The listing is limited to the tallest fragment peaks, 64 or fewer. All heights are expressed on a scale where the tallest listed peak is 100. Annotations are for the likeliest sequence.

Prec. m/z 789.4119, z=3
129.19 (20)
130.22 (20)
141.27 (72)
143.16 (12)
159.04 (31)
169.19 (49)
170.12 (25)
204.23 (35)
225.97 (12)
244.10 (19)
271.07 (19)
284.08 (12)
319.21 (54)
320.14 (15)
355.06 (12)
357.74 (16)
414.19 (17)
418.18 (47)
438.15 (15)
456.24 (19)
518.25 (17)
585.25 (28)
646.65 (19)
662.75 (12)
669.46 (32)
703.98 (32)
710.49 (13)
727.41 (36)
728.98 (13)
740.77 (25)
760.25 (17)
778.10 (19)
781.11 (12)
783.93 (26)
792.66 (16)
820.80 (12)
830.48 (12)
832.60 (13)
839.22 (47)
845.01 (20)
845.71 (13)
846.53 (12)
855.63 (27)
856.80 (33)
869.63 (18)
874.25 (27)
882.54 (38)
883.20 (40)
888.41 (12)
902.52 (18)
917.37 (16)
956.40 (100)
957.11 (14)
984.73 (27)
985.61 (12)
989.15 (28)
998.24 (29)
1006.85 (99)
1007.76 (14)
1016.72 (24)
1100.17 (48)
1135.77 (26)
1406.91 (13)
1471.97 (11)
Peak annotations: 204.23 y2 +GK, 319.21 y3 +D, 418.18 y4 +V, 727.41 y7 +PLV, 855.63 y9 +GA, 984.73 y10 +E, 760.25 y15 2+, 839.22 y17 2+ +TG, 882.54 y18 2+ +S, 956.40 y19 2+ +F, 1006.85 y20 2+ +T, 169.19 b2 +PA, 456.24 b4 +WT, 820.80 b16 2+, 129.19 y1-H2O, 710.49 y7-NH3, 141.27 a2, 159.04 immonium W, 985.61 y10 iso1
First choice: PAWTFSTGLLNGHEGAPLVVDGK, probability 0.99
Modified residues: none
Chemical formula: C108H164N28O32
Theoretical neutral mass: 2365.2066 Da
Measured neutral mass: 2365.214 Da
Stretches of unproven order: P1-A2, T7-G8, L9-H13, G15-A16, P17-V19, G22-K23

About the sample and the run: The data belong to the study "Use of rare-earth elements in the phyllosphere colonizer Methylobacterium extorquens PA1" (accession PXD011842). Material from Methylorubrum extorquens PA1 was analysed. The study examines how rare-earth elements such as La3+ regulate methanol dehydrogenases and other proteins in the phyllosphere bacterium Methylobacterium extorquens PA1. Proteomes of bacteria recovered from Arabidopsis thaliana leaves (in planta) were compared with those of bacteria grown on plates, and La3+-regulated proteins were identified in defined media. Sample details: strain: PA1; material: bacterial cells. Proteolysis: trypsin. Instrument: Orbitrap Fusion, HCD. Fragments were measured at unit resolution, so match them within 0.5 m/z.